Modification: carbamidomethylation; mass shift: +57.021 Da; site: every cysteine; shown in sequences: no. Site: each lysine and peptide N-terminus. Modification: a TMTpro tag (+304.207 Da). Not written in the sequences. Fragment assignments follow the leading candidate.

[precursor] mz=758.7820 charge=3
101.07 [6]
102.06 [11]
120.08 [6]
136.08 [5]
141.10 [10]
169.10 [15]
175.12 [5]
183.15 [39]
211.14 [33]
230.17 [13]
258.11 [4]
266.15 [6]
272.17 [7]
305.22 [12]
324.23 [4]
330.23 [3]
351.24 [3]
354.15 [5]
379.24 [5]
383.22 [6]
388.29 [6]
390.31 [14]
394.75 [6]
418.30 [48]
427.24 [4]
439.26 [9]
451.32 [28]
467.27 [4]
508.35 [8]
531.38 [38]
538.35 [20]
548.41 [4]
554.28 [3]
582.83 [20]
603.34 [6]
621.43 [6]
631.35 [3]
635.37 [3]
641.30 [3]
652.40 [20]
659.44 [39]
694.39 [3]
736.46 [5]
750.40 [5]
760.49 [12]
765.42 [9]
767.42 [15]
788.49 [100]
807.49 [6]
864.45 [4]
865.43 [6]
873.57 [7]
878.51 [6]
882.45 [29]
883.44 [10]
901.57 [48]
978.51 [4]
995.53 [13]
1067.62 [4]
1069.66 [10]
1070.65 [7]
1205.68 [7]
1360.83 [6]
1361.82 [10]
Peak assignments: 451.32 is y1; 538.35 is y2; 652.40 is y3; 767.42 is y4; 882.45 is y5; 995.53 is y6; 1205.68 is y8; 603.34 is y8^2; 418.30 is b1; 531.38 is b2; 659.44 is b3; 788.49 is b4; 901.57 is b5; 1069.66 is b7; 635.37 is y3-NH3; 750.40 is y4-NH3; 864.45 is y5-H2O; 865.43 is y5-NH3; 978.51 is y6-NH3; 390.31 is a1; 760.49 is a4; 873.57 is a5; 141.10 is internal PA-CO; 169.10 is internal PA; 183.15 is internal LP-CO; 211.14 is internal LP; 258.11 is internal QE; 266.15 is internal PAP; 324.23 is internal PLL; 379.24 is internal LPAP; 439.26 is internal PLLD; 554.28 is internal PLLDD; 101.07 is imm. Q; 102.06 is imm. E; 305.22 is intact tag
Peptide candidates:
1) ILQELPAPLLDDNSK, 99%
Modified residues: only the fixed ones | Molecular formula: C90[13C]14H174N20[15N]4O31 | Theoretical neutral mass: 2273.3128 Da | Error: +5.0 ppm | Explained intensity: 78% | Backbone bonds with an ion: 12 of 14 | Protein's organism: Mus musculus | Precursor neutral mass: 2273.324 Da | Order not shown by the fragments: P6-A7, P8-L9

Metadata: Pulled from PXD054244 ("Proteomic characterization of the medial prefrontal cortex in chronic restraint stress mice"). Material from Mus musculus was analysed. Experimental condition: material: medial prefrontal cortex. The proteins had been digested by trypsin. The instrument in this experiment was Orbitrap Fusion Lumos.